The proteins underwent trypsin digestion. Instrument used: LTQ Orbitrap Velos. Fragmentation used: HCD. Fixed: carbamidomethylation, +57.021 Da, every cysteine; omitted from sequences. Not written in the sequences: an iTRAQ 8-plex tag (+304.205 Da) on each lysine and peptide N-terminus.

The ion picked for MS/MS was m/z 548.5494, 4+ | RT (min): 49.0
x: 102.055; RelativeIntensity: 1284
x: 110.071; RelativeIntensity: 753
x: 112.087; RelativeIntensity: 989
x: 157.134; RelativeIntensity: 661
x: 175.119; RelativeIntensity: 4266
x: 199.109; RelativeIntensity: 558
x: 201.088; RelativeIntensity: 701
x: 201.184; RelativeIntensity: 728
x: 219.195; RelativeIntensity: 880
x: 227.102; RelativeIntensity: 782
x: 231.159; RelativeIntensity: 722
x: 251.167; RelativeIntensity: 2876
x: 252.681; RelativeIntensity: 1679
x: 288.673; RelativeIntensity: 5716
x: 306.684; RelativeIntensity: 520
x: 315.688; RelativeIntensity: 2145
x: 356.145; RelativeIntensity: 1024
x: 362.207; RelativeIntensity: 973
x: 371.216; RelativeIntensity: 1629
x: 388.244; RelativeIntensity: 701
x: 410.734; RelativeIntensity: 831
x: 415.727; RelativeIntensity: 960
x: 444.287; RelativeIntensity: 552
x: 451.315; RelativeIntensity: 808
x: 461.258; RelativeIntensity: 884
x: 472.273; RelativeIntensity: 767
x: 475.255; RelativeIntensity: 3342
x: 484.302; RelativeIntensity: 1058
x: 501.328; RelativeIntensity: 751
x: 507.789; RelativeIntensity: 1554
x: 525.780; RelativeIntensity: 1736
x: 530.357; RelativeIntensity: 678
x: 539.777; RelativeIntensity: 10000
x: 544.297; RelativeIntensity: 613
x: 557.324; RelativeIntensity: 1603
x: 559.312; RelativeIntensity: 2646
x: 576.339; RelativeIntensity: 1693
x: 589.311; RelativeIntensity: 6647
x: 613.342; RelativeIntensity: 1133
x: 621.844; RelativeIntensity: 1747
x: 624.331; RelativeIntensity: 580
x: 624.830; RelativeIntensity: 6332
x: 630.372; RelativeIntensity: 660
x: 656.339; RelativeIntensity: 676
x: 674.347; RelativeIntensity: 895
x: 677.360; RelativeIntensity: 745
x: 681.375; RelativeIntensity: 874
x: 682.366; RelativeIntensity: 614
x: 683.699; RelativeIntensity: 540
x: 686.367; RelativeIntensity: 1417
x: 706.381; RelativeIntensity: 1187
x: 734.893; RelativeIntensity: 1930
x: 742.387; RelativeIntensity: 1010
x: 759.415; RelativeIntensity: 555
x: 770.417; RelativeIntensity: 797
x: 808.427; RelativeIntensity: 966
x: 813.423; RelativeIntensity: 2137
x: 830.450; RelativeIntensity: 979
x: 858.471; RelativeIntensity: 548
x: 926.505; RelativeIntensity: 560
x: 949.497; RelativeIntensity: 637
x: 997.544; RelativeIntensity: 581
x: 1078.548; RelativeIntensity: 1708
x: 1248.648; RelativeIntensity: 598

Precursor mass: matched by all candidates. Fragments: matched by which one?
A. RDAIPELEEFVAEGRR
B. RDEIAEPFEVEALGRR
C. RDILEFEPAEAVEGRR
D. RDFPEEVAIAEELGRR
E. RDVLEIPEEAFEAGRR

D, namely RDFPEEVAIAEELGRR. The number of matched b and y ions is 6 for A, 8 for B, 6 for C, 29 for D and 6 for E.

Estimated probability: 0.99
Marked peaks: [(539.777, "b6^2+"), (589.311, "b7^2+"), (624.830, "b8^2+"), (288.673, "b2^2+"), (175.119, "y1"), (475.255, "b5^2+"), (251.167, "y4^2+"), (559.312, "b2-17"), (315.688, "y5^2+"), (813.423, "y7-17"), (734.893, "y13^2+"), (621.844, "y11^2+"), (1078.548, "b6"), (576.339, "b2"), (371.216, "y3-17"), (557.324, "y10^2+"), (507.789, "y9^2+"), (686.367, "y12^2+"), (102.055, "E immonium"), (706.381, "b3-17"), (613.342, "y5-17"), (484.302, "y4-17"), (356.145, "internal-PEE"), (742.387, "y6-17"), (112.087, "R-17 immonium"), (830.450, "y7"), (362.207, "b3^2+"), (808.427, "y14^2+"), (415.727, "y7^2+"), (681.375, "b9^2+"), (410.734, "b4^2+"), (227.102, "internal-PE"), (472.273, "y8^2+"), (501.328, "y4"), (677.360, "y12-18^2+"), (231.159, "b1^2+"), (388.244, "y3"), (201.088, "internal-AE"), (630.372, "y5"), (949.497, "b5"), (544.297, "parent-17^4+"), (1248.648, "b8"), (997.544, "y9-17"), (926.505, "y8-17"), (199.109, "internal-PE-28"), (759.415, "y6"), (306.684, "y5-18^2+")]